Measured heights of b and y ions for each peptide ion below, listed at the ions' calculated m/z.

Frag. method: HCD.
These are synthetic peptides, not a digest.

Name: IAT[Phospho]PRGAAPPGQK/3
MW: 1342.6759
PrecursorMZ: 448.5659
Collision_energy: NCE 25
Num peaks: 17
147.113 6 y1
185.128 10 b2
263.653 10 y5^2
310.152 1 b5^2
332.193 2 y3
366.142 6 b3
409.700 3 b8^2
429.246 11 y4
458.226 3 b9^2
489.778 100 y10^2
526.298 15 y5
580.285 21 y11^2
597.336 1 y6
615.803 93 y12^2
725.394 2 y8
747.355 2 b7
818.392 9 b8

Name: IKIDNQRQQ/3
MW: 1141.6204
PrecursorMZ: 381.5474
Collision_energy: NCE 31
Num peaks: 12
147.076 34 y1
242.186 61 b2
275.135 9 y2
355.270 22 b3
431.236 100 y3
434.754 20 b7^2
470.297 34 b4
515.275 67 y8^2
559.295 41 y4
673.338 23 y5
788.365 42 y6
901.449 23 y7

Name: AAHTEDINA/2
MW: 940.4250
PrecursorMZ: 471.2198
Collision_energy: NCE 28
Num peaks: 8
204.098 15 y2
280.140 11 b3
313.132 10 b6^2
381.188 7 b4
510.231 7 b5
625.258 100 b6
738.342 31 b7
852.385 5 b8